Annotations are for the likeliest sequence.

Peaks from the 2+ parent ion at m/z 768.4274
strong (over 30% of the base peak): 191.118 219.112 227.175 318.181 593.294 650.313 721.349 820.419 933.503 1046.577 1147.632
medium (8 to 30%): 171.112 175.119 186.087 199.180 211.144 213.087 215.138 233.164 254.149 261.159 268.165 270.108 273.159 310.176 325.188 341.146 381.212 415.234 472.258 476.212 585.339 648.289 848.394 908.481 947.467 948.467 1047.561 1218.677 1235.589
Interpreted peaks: 650.313 is y6, 219.112 is b2, 721.349 is y7, 820.419 is y8, 933.503 is y9, 191.118 is a2, 318.181 is b3, 1147.632 is y11, 1046.577 is y10, 227.175 is int. LI, 593.294 is y5, 199.180 is int. LI-CO, 1218.677 is y12, 310.176 is y2, 381.212 is y3, 341.146 is int. AGPD, 585.339 is b6-H2O, 472.258 is b5-H2O, 171.112 is int. AV, 213.087 is int. PD, 270.108 is int. GPD, 215.138 is int. TL, 325.188 is int. VAGP
Peptide call: FAVATLIVAGPDAYK
Confidence: high
Mods: none
Intensity explained: 75%
Bond coverage: 11 of 14
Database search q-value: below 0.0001
Source protein: 27 kDa outer membrane protein, putative (SPO2591, Q5LQA2)
Neutral mass: 1534.840 Da
Order taken from the database: F1-A2, P11-D12, Y14-K15

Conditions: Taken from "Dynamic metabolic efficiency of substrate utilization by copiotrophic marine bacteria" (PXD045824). Species listed for the study: Alteromonas macleodii and Ruegeria pomeroyi DSS-3. Protease: trypsin. The spectra were recorded on Orbitrap Fusion.